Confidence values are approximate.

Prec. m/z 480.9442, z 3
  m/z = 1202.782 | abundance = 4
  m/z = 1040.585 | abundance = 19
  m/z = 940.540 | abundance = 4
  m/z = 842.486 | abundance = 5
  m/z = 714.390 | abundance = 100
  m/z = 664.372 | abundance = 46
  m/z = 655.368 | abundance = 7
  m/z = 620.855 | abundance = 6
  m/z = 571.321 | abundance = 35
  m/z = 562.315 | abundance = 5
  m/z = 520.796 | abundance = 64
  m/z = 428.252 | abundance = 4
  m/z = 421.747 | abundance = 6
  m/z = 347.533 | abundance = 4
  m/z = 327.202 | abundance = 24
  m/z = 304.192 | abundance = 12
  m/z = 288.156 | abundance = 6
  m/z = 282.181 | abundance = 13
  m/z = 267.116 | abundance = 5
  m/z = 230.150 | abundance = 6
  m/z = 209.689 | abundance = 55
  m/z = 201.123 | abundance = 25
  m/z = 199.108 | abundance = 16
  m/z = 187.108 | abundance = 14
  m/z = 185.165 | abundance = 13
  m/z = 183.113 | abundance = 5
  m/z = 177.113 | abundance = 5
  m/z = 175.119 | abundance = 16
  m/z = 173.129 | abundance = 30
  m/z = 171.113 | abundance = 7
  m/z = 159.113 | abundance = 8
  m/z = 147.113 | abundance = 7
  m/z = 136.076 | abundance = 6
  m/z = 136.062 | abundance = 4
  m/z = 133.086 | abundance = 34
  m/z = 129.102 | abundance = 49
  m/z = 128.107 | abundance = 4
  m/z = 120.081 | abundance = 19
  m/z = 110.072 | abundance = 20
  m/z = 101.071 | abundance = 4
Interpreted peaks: 175.119 y1, 714.390 y6, 842.486 y7, 421.747 y7++, 1040.585 y9, 520.796 y9++, 571.321 y10++, 620.855 y11++, 664.372 y12++, 201.123 b2, 562.315 y10-H2O++, 655.368 y12-H2O++, 183.113 b2-H2O, 282.181 b3-H2O, 173.129 a2, 159.113 internal SV-CO, 171.113 internal TP-CO, 187.108 internal SV, 199.108 internal TP, 230.150 internal TK, 288.156 internal SVT, 327.202 internal PTK, 428.252 internal TPTK, 101.071 Q immonium
Potential peptides:
1. ISVTPTKPLSNQR, 99%
Chemical formula: C62H109N19O20
Explained intensity: 66%
Organism: Cupriavidus necator
Measured neutral mass: 1439.811 Da

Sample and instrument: The sample was sourced from Cupriavidus necator H16. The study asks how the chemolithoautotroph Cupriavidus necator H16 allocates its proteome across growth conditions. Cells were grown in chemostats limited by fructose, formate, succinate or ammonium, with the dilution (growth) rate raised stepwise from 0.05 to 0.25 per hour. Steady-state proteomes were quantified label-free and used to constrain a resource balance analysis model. The sample: strain: H16 (DSM 428); genome: GCA_000009285.2; material: whole cells; setting: chemostat steady state; medium: minimal medium, ammonium limitation (fructose carbon source); dilution rate: 0.25 per hour. The sample was digested using trypsin. Acquisition: HCD on Q Exactive HF.